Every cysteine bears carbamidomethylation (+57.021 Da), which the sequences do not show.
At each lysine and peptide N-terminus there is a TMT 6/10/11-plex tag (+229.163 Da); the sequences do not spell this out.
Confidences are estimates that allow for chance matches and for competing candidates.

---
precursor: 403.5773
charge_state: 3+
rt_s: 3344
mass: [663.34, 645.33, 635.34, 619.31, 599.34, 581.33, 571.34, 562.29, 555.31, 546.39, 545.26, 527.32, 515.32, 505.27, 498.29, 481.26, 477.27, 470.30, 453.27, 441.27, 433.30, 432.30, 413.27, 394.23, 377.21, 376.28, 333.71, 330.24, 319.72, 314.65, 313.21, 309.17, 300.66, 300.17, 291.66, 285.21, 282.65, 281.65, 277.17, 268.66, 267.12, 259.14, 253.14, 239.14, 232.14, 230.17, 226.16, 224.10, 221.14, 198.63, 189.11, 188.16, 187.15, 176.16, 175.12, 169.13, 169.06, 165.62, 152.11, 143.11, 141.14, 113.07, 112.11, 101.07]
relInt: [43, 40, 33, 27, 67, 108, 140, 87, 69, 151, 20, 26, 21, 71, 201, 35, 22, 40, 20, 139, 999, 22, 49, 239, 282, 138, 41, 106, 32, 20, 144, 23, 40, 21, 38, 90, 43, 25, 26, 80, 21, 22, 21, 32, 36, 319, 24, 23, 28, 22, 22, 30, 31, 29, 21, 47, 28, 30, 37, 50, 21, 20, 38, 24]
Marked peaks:
- 433.30: y2
- 230.17: whole tag
- 377.21: b1
- 498.29: b3-CH4SO
- 546.39: y3
- 441.27: b2-CH4SO
- 376.28: y1
- 562.29: b3
- 505.27: b2
- 599.34: b4-CH4SO
- 663.34: b4
- 645.33: b4-H2O
- 635.34: a4
- 101.07: Imm-Q
- 477.27: a2
- 545.26: b3-NH3
Candidates:
1. M(ox)QGTIGK (almost certain)
Modifications: oxidation on M1 | Chemical formula: C46[13C]8H95N11[15N]2O15S | Calculated mass: 1207.7000 Da | Precursor mass error: +8.3 ppm | Protein match: Rhodanese domain protein (Dhaf_1513, B8FP40) | Location: 197-203 | Species: Desulfitobacterium hafniense

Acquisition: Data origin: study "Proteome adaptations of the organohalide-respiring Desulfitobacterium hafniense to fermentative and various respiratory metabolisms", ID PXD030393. The sample was taken from Desulfitobacterium hafniense DCB-2. Recorded for this sample: strain: DCB-2; material: cells; extract: OFF-Gel peptide fraction; fraction: 12. Digestion: trypsin. Acquired on Orbitrap Fusion Lumos with HCD.